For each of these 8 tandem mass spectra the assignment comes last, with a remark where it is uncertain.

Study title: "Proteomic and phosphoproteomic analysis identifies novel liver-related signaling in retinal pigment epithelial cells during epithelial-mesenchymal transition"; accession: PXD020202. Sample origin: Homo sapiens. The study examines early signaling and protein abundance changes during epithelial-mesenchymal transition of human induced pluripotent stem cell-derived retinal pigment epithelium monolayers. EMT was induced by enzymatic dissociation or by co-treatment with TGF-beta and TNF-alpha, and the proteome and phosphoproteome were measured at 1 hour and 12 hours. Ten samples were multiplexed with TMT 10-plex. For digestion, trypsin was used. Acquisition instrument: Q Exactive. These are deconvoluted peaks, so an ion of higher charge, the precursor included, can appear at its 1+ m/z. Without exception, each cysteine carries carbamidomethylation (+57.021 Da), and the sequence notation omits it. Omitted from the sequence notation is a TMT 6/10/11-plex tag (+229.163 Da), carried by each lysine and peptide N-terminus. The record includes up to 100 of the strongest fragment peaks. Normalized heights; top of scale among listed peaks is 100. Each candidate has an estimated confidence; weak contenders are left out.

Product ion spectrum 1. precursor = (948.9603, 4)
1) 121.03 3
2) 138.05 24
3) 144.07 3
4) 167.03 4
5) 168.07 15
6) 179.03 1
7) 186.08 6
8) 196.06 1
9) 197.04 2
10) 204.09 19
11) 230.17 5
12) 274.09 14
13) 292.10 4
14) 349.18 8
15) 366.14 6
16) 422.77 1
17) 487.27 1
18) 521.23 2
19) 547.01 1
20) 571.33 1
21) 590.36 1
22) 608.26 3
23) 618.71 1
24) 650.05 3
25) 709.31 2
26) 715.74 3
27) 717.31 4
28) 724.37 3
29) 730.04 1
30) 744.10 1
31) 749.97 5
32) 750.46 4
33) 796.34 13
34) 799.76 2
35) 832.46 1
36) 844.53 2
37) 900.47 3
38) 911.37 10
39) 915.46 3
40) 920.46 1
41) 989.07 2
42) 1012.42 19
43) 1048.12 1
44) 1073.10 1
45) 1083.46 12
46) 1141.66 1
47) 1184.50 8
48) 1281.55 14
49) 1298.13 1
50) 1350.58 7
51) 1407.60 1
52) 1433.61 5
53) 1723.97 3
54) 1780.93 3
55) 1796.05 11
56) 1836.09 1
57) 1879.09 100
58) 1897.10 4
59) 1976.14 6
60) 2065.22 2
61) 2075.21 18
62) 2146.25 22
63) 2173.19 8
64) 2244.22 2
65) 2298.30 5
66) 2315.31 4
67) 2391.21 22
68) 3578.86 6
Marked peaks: 349.18: y3 +SSR; 521.23: y5 +GD; 608.26: y6 +S; 709.31: y7 +T; 796.34: y8 +S; 911.37: y9 +D; 1012.42: y10 +T; 1083.46: y11 +A; 1184.50: y12 +T; 1281.55: y13 +P; 487.27: b2 +QE; 844.53: b3 +K; 422.77: b3 2+; 1141.66: b6 +PAE; 571.33: b6 2+; 749.97: b7 2+ +K; 1796.05: b10 +PAE; 2173.19: b13 +T[Phospho]PV; 2244.22: b14 +A; 1350.58: y14-H3PO4; 1879.09: b11-H3PO4; 1976.14: b12-H3PO4; 2075.21: b13-H3PO4; 2146.25: b14-H3PO4; 230.17: cleaved tag
Interpretation: QEKPAEKPAET[Phospho]PVATS[Phospho]PTATDSTSGDSSR
Conf.: 90%
Chemical formula: C144[13C]12H259N38[15N]3O63P2; Share of listed intensity explained: 58%; Protein match: UV excision repair protein RAD23 homolog B (RAD23B, P54727); Residues: 145-173; Measured neutral mass: 3791.812 Da

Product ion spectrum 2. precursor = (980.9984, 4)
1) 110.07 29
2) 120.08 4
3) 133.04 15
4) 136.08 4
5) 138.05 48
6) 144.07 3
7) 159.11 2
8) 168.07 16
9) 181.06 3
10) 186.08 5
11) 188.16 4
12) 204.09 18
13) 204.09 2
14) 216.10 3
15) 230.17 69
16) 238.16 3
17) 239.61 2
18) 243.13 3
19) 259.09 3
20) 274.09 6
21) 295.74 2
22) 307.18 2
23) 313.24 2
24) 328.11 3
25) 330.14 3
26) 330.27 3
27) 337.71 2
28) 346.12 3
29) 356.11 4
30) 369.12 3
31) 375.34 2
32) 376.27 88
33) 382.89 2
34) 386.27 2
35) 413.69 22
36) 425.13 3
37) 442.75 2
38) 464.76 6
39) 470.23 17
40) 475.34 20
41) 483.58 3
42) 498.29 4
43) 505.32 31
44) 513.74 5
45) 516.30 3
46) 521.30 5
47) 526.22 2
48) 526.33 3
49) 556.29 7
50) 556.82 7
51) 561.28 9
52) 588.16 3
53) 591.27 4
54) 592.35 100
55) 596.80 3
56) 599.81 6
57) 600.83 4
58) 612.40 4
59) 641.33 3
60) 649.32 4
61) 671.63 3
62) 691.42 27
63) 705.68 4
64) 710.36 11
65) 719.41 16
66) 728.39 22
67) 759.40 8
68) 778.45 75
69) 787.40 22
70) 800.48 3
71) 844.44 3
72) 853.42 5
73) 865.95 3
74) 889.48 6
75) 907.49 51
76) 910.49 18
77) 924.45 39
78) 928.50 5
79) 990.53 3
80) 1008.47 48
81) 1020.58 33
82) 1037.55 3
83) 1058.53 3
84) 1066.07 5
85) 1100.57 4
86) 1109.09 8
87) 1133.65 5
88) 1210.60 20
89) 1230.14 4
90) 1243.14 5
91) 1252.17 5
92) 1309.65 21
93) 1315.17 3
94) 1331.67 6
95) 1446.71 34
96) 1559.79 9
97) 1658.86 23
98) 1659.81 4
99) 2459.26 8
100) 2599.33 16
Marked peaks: 376.27: y1 +K; 505.32: y2 +E; 592.35: y3 +S; 691.42: y4 +V; 778.45: y5 +S; 907.49: y6 +E; 1020.58: y7 +L; 1133.65: y8 +I; 386.27: b1 +R; 413.69: b5 2+; 470.23: b6 2+ +L; 513.74: b7 2+ +S; 1210.60: b9 +IA; 649.32: b10 2+ +S; 705.68: b15 3+; 889.48: y6-H2O; 526.33: b3-H2O; 307.18: b4-H3PO4 2+; 728.39: b5-H3PO4; 928.50: b7-H3PO4; 1008.47: b7-H2O; 464.76: b7-H3PO4 2+; 521.30: b8-H3PO4 2+; 561.28: b8-H2O 2+; 556.82: b9-H3PO4 2+; 596.80: b9-H2O 2+; 1659.81: b14-H3PO4; 1109.09: b17-H3PO4 2+; 2459.26: b19-H3PO4; 1230.14: b19-H3PO4 2+; 216.10: int(SQ); 243.13: int(LE); 259.09: int(EE); 330.14: int(SQN); 346.12: int(NAC); 133.04: imm C(cam); 230.17: cleaved tag
Interpretation: RASS[Phospho]DLSIASSEEDKLSQNACILESVSEK
Conf.: 50%
Other candidates: RAS[Phospho]SDLSIASSEEDKLSQNACILESVSEK - 50%
Too few site-determining ions to place the modification firmly.
Protein match: STE20-like serine/threonine-protein kinase (SLK, Q9H2G2); Residues: 338-366; Measured neutral mass: 3919.964 Da

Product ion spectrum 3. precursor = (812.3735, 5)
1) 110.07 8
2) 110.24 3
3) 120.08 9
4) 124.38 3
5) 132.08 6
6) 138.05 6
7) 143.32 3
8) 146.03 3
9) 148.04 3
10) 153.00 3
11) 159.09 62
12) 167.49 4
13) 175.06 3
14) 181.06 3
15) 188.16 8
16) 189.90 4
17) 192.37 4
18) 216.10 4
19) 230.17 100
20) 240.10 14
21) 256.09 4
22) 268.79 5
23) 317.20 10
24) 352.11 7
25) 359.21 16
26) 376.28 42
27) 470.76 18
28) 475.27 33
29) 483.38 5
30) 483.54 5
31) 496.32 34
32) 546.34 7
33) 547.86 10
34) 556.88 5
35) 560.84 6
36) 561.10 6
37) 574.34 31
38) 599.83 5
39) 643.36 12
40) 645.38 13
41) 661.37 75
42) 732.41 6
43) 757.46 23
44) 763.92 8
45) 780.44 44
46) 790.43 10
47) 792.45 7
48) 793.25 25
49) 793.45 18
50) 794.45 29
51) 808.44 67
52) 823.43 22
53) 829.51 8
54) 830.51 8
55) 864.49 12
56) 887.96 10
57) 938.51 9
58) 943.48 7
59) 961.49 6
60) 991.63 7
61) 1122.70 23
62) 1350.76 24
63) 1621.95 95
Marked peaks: 376.28: y1 +K; 991.63: y5; 496.32: y5 2+; 560.84: y6 2+ +E; 1350.76: y8 +TE; 317.20: b1 +S; 475.27: b3 +TG; 574.34: b4 +V; 661.37: b5 +S; 808.44: b6 +F; 643.36: b5-H2O; 790.43: b6-H2O; 546.34: a4; 780.44: a6; 120.08: imm F; 159.09: imm W; 230.17: cleaved tag
Interpretation: STGVSFWT[Phospho]QDSDENEQEQQSDTEEGSNKK
Conf.: 40%
Other candidates: STGVSFWTQDS[Phospho]DENEQEQQSDTEEGSNKK - 25%; STGVSFWTQDSDENEQEQQS[Phospho]DTEEGSNKK - 20%
Too few site-determining ions to place the modification firmly.
Protein match: Protein phosphatase 1 regulatory subunit 12A (PPP1R12A, O14974); Residues: 852-880; Measured neutral mass: 4056.831 Da

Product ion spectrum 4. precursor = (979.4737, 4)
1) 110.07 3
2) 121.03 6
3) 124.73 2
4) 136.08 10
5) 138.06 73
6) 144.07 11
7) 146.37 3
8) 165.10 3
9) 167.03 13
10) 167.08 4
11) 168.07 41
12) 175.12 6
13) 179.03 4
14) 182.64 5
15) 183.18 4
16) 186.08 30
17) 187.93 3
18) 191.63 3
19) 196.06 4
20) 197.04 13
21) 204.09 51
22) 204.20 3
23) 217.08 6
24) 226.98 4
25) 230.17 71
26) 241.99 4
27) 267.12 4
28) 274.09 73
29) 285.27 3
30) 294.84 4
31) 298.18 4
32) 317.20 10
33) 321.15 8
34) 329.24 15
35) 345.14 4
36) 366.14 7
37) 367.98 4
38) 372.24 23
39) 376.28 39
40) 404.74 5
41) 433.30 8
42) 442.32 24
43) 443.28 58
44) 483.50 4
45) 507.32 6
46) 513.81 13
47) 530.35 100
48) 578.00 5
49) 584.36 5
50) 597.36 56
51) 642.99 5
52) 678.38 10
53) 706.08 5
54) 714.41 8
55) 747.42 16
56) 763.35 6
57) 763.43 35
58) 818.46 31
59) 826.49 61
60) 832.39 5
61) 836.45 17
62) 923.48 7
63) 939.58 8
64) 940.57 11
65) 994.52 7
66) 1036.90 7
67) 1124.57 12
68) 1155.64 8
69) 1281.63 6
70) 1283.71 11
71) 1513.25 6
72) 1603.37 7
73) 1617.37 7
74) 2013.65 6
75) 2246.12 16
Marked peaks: 376.28: y1 +K; 433.30: y2 +G; 530.35: y3 +P; 317.20: b1 +S; 584.36: b4 +PGL; 747.42: b5 +Y; 818.46: b6 +A; 1124.57: y18-H3PO4 2+; 443.28: a3; 345.14: int(EQS); 110.07: imm H; 136.08: imm Y; 230.17: cleaved tag
Interpretation: SPGLYAIGYEECIERPLS[Phospho]PHM[Oxidation]EQSSLDPGK
Conf.: 40%
Other candidates: SPGLYAIGYEECIERPLSPHM[Oxidation]EQSS[Phospho]LDPGK - 20%; SPGLYAIGYEECIERPLSPHM[Oxidation]EQS[Phospho]SLDPGK - 15%; SPGLYAIGY[Phospho]EECIERPLSPHM[Oxidation]EQSSLDPGK - 15%
Too few site-determining ions to place the modification firmly.
Protein match: Myb/SANT-like DNA-binding domain-containing protein 2 (MSANTD2, Q6P1R3); Residues: 419-448; Measured neutral mass: 3913.866 Da

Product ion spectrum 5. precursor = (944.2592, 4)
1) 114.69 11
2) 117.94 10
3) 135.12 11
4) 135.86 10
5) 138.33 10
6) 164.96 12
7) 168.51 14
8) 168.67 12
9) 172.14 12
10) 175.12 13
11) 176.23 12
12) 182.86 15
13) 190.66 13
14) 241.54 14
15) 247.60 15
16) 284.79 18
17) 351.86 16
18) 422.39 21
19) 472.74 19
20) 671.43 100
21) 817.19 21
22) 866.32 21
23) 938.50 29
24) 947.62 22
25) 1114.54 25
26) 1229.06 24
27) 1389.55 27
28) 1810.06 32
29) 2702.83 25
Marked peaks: 175.12: y1 +R; 1114.54: y11; 671.43: b5
Interpretation: TAGVLPVEVQPLLLSDSPECLVLGGGDTNPDLLR
Conf.: 60%
Measured neutral mass: 3773.008 Da

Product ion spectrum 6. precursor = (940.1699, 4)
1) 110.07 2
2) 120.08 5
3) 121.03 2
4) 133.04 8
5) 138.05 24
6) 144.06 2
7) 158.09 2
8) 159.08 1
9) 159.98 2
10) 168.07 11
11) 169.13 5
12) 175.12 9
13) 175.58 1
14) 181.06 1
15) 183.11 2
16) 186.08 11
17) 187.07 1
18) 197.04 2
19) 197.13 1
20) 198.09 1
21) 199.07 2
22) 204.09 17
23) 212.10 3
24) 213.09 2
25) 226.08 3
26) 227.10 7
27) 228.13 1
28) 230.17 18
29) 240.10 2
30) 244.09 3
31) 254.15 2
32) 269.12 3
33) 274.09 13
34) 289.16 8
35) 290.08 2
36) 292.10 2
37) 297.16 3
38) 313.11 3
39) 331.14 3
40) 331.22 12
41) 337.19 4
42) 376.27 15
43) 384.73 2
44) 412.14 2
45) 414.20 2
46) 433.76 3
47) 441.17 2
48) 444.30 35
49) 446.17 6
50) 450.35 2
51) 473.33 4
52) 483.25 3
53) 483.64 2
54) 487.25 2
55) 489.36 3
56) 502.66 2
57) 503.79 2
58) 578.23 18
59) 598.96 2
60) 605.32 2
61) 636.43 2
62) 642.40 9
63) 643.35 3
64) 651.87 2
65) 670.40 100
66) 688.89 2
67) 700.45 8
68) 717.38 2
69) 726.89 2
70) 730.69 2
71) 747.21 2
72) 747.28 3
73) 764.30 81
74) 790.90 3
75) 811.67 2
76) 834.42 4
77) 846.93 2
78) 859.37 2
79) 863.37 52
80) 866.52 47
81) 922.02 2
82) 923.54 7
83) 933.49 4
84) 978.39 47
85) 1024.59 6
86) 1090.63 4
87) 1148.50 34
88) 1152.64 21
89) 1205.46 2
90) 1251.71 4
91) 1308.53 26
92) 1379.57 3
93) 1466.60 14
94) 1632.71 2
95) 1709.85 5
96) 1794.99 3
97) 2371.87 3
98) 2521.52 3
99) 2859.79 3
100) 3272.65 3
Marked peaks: 175.12: y1 +R; 289.16: y2 +N; 578.23: y4 +CE; 764.30: y6 +GE; 863.37: y7 +V; 978.39: y8 +D; 1148.50: y10 +GL; 1308.53: y11 +C; 1379.57: y12 +A; 1466.60: y13 +S; 331.22: b1 +T; 444.30: b2 +L; 670.40: b4 +PE; 866.52: b6 +PV; 923.54: b7 +G; 1024.59: b8 +T; 1152.64: b9 +Q; 1251.71: b10 +V; 158.09: y1-NH3; 747.28: y6-NH3; 1709.85: b14-H3PO4; 642.40: a4; 159.08: int(GT); 169.13: int(PV-CO); 187.07: int(GE); 197.13: int(PV); 226.08: int(NE-H2O); 227.10: int(PE); 228.13: int(QV); 244.09: int(NE); 254.15: int(PVG); 290.08: int(EC); 331.14: int(CGL); 446.17: int(CGLD); 133.04: imm C(cam); 230.17: cleaved tag
Interpretation: TLPEPVGTQVS[Phospho]MEEIQNESACGLDVGECENR
Conf.: 99%
Chemical formula: C147[13C]4H247N41[15N]O61PS3; Share of listed intensity explained: 72%; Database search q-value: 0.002; Protein match: Cip1-interacting zinc finger protein (CIZ1, Q9ULV3); Residues: 504-534; Measured neutral mass: 3756.650 Da

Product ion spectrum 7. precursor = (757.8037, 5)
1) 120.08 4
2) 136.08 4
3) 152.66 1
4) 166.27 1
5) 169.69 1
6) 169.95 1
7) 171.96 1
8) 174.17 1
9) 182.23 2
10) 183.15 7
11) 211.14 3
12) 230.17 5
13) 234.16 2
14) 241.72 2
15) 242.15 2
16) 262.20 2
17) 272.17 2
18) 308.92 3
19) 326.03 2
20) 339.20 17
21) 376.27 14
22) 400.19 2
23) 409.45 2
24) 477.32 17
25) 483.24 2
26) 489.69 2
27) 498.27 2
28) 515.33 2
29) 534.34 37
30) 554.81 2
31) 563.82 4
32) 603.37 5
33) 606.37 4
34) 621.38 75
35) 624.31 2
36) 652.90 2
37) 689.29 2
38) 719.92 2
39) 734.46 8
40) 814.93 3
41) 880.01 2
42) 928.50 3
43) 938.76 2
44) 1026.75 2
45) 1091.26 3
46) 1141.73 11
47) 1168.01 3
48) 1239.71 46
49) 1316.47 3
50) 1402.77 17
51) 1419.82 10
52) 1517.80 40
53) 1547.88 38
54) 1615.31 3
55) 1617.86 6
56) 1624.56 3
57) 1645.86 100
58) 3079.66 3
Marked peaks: 376.27: y1 +K; 477.32: y2 +T; 534.34: y3 +G; 621.38: y4 +S; 734.46: y5 +I; 563.82: b6 2+; 1239.71: b7 +L; 1402.77: b8 +Y; 1517.80: b9 +D; 1645.86: b10 +Q; 928.50: b12 2+ +PL; 603.37: y4-H2O; 498.27: b5-H2O 2+; 554.81: b6-H2O 2+; 1141.73: b7-H3PO4; 652.90: b8-H3PO4 2+; 1419.82: b9-H3PO4; 1547.88: b10-H3PO4; 1617.86: a10; 183.15: int(PL-CO); 211.14: int(PL); 242.15: int(LQ); 339.20: int(QPL); 120.08: imm F; 136.08: imm Y; 230.17: cleaved tag
Interpretation: SKSAT[Phospho]LLYDQPLQVFTGSSSSSDLISGTK
Conf.: 50%
Other candidates: SKS[Phospho]ATLLYDQPLQVFTGSSSSSDLISGTK - 35%; S[Phospho]KSATLLYDQPLQVFTGSSSSSDLISGTK - 5%
Too few site-determining ions to place the modification firmly.
Protein match: Erbin (ERBIN, Q96RT1); Residues: 913-941; Measured neutral mass: 3783.982 Da

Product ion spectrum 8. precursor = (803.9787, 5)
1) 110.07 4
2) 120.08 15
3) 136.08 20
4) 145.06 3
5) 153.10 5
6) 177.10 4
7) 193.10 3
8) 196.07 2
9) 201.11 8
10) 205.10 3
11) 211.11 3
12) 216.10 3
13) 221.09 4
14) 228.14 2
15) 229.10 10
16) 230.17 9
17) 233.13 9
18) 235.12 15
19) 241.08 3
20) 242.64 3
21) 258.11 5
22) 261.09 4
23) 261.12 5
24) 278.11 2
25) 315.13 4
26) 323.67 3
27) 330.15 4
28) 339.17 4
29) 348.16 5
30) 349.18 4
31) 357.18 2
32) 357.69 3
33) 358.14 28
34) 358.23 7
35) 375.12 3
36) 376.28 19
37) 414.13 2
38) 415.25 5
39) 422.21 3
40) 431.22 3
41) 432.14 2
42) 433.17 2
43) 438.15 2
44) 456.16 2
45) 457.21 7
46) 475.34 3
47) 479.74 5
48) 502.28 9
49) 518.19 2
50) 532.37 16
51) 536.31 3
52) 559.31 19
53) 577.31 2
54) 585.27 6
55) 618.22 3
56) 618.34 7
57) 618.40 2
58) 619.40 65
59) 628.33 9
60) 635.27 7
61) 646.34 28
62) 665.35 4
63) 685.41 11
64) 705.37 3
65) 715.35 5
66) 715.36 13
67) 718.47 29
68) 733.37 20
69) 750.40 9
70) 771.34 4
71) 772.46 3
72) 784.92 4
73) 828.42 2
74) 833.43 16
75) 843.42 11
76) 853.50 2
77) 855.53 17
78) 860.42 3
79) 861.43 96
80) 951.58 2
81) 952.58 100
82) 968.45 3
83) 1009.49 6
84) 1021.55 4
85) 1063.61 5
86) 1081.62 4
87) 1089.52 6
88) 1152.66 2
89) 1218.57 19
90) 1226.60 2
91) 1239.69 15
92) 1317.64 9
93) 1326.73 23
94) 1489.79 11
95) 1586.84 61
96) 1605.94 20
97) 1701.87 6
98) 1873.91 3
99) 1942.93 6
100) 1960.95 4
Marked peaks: 376.28: y1 +K; 475.34: y2 +V; 532.37: y3 +G; 619.40: y4 +S; 718.47: y5 +V; 855.53: y6 +H; 952.58: y7 +P; 1081.62: y8 +E; 1152.66: y9 +A; 1239.69: y10 +S; 1326.73: y11 +S; 1489.79: y12 +Y; 1586.84: y13 +P; 1701.87: y14 +D; 1873.91: y16 +GD; 1960.95: y17 +S; 1009.49: y18 2+ +G; 358.23: b1 +Q; 415.25: b2 +G; 502.28: b3 +S; 559.31: b4 +G; 646.34: b5 +S; 733.37: b6 +S; 861.43: b7 +Q; 1089.52: b9 +PM; 1218.57: b10 +E; 1317.64: b11 +V; 1063.61: y8-H2O; 784.92: y13-H2O 2+; 1942.93: y17-H2O; 628.33: b5-H2O; 715.36: b6-H2O; 843.42: b7-H2O; 618.34: a5; 705.37: a6; 833.43: a7; 145.06: int(GS); 177.10: int(GF-CO); 193.10: int(GY-CO); 201.11: int(PM-CO); 205.10: int(GF); 216.10: int(SQ); 221.09: int(GY); 228.14: int(VQ); 229.10: int(PM); 233.13: int(PY-CO); 235.12: int(PH); 258.11: int(QE); 261.09: int(ME); 261.12: int(PY); 278.11: int(GYG); 315.13: int(QEG); 330.15: int(PYS-H2O); 339.17: int(EVQ-H2O); 348.16: int(PYS); 357.18: int(EVQ); 358.14: int(PME); 375.12: int(SGDD); 457.21: int(PMEV); 577.31: int(PHVSGV); 585.27: int(PMEVQ); 635.27: int(PYSSAE); 110.07: imm H; 120.08: imm F; 136.08: imm Y; 230.17: cleaved tag
Interpretation: QGSGSSQPMEVQEGYGFGSGDDPYSSAEPHVSGVK
Conf.: 99%
Chemical formula: C166[13C]8H261N43[15N]2O62S; Share of listed intensity explained: 87%; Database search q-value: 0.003; Protein match: Transcription intermediary factor 1-beta (TRIM28, Q13263); Residues: 435-469; Measured neutral mass: 4014.857 Da